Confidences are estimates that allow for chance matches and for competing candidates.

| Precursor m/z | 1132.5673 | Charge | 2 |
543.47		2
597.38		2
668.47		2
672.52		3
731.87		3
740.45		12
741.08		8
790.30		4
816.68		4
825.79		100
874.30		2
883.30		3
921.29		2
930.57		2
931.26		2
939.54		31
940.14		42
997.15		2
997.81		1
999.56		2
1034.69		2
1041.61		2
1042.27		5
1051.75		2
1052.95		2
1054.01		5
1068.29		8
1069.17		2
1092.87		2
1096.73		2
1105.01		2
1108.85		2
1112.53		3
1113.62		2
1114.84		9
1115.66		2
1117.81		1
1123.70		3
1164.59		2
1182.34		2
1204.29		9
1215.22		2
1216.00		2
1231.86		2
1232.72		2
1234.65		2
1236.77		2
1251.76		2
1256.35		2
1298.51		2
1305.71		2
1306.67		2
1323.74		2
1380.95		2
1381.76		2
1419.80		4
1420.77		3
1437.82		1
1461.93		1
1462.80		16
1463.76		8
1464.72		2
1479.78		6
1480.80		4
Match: EAADLDAVPMSLSYEELVRR
Reliability: secure
Mods: none; Calculated monoisotopic mass: 2263.1154 Da; Error: +2.0 ppm; Intensity explained: 53%; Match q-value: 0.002; Protein match: Condensin-2 complex subunit H2 (NCAPH2, Q6IBW4); Residues whose order the peaks leave open: A2-D4, A7-V8, P9-L12, S13-E15, L17-R20
Peak identities:
y4+	543.47
y5+	672.52
y12++	740.45
y14++	825.79
y15++	883.30
y16++	939.54
y8-NH3+	1034.69
y8+	1051.75
y19++	1068.29
parent-H2O++	1123.70
y10-NH3+	1234.65
y12-NH3+	1462.80
y12+	1479.78
y12+ 13C	1480.80

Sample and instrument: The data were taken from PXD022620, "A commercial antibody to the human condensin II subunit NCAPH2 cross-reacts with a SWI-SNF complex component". Material from Homo sapiens was analysed. Sample conditions: extract: on-bead tryptic digest of immunoprecipitate; method: Orbitrap Fusion Lumos, 50 cm C18 column. The sample was digested using trypsin. Ions fragmented via CID. Fragments were measured at unit resolution, so match them within 0.5 m/z.